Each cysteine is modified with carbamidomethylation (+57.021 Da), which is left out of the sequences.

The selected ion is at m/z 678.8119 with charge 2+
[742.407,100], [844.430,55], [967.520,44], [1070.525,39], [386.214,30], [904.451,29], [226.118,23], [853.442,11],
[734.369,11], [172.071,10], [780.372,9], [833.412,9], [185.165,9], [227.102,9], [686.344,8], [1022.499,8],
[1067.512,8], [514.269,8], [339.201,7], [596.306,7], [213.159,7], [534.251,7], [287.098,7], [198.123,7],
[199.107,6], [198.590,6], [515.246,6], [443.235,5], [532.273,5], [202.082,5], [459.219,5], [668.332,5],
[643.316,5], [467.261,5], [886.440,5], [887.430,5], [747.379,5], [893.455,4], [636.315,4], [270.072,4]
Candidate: NGDPEPFVDPNR (high)
Molecular formula: C58H85N17O21; Calculated monoisotopic mass: 1355.6106 Da; Precursor error: -1.0 ppm; Bonds covered: 5 of 11; Species: Schistosoma mansoni; Order not fixed by the main ion series: N1-G2, P4-E5, F7-D9, P10-R12
Identified fragments: b2 at 172.071; b3-NH3 at 270.072; b3 at 287.098; y3 at 386.214; y6 at 747.379; y7 at 844.430; y9 at 1070.525
Probable second peptide in the scan: SNAKPSTFAYPQPLQQEK/3 at m/z 678.68, with b2 at 202.082; y4 at 532.273; b7 at 686.344; y6 at 742.407; b8 at 833.412; b9 at 904.451; y8 at 967.520; b10 at 1067.512

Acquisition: Source species: Schistosoma mansoni. Enzyme used for proteolysis: trypsin. Note that the instrument was Q Exactive HF.